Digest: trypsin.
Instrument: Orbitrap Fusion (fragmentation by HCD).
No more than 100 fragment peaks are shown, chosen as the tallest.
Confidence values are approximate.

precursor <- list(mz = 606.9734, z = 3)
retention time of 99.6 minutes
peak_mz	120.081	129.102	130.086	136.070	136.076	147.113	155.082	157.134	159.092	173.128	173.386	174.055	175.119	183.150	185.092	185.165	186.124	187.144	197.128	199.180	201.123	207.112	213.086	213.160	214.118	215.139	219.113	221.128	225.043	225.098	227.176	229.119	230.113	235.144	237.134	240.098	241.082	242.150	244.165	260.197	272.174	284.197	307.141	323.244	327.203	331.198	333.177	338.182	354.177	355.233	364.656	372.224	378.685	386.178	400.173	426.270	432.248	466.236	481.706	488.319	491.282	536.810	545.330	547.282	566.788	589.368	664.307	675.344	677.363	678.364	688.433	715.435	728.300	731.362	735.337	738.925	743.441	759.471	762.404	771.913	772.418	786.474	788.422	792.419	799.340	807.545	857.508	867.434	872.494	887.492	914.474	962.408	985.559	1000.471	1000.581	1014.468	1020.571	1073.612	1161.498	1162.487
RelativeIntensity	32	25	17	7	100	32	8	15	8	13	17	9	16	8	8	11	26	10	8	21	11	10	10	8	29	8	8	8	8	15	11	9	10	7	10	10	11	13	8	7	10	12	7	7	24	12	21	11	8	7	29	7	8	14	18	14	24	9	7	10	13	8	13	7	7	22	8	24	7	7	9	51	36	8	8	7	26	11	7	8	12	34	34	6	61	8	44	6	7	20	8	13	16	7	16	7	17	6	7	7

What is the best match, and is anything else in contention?
- SHIAGM[+15.9949]DAYAAGLLVADK, 0.99

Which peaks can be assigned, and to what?
- 129.102: y_1-H2O
- 130.086: y_1-NH3
- 136.076: immonium Y
- 147.113: y_1
- 225.098: b_2
- 242.150: int IAG
- 284.197: int GLL
- 307.141: b_6++
- 333.177: y_3
- 338.182: b_3
- 355.233: int AGLL
- 364.656: b_7++
- 400.173: b_8++
- 432.248: y_4
- 466.236: b_5
- 481.706: b_9++
- 545.330: y_5
- 664.307: b_7-CH4SO
- 715.435: y_7
- 728.300: b_7
- 735.337: b_8-CH4SO
- 786.474: y_8
- 799.340: b_8
- 857.508: y_9
- 962.408: b_9
- 1020.571: y_10
- 1161.498: b_12